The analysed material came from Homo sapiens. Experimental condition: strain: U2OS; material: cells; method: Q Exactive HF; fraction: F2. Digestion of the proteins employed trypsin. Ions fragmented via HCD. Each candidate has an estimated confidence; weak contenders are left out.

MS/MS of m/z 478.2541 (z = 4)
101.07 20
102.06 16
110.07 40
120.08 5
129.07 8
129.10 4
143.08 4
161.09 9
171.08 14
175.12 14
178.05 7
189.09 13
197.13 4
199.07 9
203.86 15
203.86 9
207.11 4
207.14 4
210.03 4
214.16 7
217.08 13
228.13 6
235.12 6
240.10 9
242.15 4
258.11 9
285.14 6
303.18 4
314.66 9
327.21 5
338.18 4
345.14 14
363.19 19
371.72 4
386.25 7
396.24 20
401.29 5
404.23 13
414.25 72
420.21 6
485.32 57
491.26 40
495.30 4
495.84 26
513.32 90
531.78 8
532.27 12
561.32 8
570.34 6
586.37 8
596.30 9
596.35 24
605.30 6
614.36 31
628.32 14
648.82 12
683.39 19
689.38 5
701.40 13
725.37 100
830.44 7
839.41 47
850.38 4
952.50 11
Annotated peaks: y1 = 175.12; y3 = 303.18; y4 = 404.23; y5 = 491.26; y6 = 628.32; y6++ = 314.66; y7 = 725.37; y7++ = 363.19; y8 = 839.41; y8++ = 420.21; y9 = 952.50; y11++ = 605.30; y12++ = 648.82; b3 = 327.21; b4 = 414.25; b5 = 513.32; b6 = 614.36; b7 = 701.40; b8 = 830.44; y10-H2O++ = 531.78; y10-NH3++ = 532.27; y11-H2O++ = 596.30; b4-H2O = 396.24; b5-H2O = 495.30; b6-H2O = 596.35; b7-H2O = 683.39; a4 = 386.25; a5 = 485.32; a6 = 586.37; int GA = 129.07; int TS-CO = 161.09; int TS-H2O = 171.08; int TS = 189.09; int SE-H2O = 199.07; int QI-CO = 214.16; int SE = 217.08; int IN = 228.13; int PH = 235.12; int EQ-H2O = 240.10; int QI = 242.15; int EQ = 258.11; int SEQ = 345.14; immonium Q = 101.07; immonium E = 102.06; immonium H = 110.07
Interpretation: RGLSVTSEQINPHSTGAR - 99%
Molecular formula: C78H132N28O28; Calculated mass: 1908.9766 Da; Error: +5.6 ppm; Matched intensity: 87%; Backbone bonds with an ion: 14 of 17; From protein: ATPase family AAA domain-containing protein 2B (ATAD2B, Q9ULI0); Organism: Homo sapiens; Measured neutral mass: 1908.987 Da; Order not fixed by the main ion series: R1-L3, G16-A17